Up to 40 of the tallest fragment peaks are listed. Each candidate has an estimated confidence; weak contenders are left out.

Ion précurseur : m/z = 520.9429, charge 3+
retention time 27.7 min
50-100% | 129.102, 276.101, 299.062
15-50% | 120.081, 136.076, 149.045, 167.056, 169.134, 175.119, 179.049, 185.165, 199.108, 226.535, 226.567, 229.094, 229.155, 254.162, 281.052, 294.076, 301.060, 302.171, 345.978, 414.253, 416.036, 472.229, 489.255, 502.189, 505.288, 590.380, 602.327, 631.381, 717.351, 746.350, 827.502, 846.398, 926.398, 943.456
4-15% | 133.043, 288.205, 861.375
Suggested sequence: RGYKIPEDNAEIR
Estimated probability: 0.99
Also possible: none in contention
Theoretical neutral mass: 1559.8056 Da | Precursor error: +0.8 ppm | Intensity explained: 18% | Backbone bonds with an ion: 7 of 12 | Taxon: Fervidobacterium changbaicum | Residues the ladder does not order: R1-K4, N9-E11
Explained peaks: y1 175.119, y2 288.205, y5 602.327, y6 717.351, y7 846.398, y8 943.456, y8^2 472.229, b4 505.288, Y immonium 136.076

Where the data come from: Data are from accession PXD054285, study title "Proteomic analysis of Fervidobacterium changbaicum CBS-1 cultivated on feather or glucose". Taxonomy: Fervidobacterium changbaicum. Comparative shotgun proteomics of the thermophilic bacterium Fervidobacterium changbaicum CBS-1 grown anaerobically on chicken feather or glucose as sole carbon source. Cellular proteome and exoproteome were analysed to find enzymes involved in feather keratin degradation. The sample: strain: CBS-1; genome: CP026721. The proteins were cleaved with trypsin. These spectra were measured on Orbitrap Exploris 480.